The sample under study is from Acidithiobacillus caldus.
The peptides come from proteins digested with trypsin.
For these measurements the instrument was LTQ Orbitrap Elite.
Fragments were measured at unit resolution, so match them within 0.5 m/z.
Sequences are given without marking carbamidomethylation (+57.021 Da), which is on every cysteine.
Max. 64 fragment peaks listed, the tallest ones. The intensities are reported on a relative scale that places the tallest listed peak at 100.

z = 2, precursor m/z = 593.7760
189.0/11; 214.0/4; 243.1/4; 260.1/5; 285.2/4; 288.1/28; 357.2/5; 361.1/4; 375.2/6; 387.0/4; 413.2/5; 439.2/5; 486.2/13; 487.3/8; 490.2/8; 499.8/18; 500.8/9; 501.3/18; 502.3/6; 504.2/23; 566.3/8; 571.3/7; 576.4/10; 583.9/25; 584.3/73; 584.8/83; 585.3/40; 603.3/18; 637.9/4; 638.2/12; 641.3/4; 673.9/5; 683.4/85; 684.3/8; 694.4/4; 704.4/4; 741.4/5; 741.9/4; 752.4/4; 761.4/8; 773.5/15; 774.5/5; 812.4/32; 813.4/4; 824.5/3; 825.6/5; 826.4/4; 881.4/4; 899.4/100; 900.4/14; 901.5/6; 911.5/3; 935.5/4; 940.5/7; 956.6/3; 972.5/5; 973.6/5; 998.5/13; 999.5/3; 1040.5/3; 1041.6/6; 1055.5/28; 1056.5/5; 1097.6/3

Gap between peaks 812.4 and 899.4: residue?
The step is 87.0; serine (S) has residue mass 87.0 and matches it.

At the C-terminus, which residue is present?
K, that is, lysine.

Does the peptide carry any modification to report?
No reportable modification.

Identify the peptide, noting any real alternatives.
MGVSEPFYEK (99%)

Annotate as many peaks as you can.
439.2 y3, 683.4 y5, 812.4 y6, 899.4 y7, 998.5 y8, 499.8 y8²⁺, 1055.5 y9, 189.0 b2, 288.1 b3, 375.2 b4, 504.2 b5, 911.5 b8, 1040.5 b9, 881.4 y7-H2O, 357.2 b4-H2O, 486.2 b5-H2O, 260.1 a3, 584.8 precursor-H2O²⁺, 684.3 y5 13C, 813.4 y6 13C, 900.4 y7 13C, 999.5 y8 13C, 1056.5 y9 13C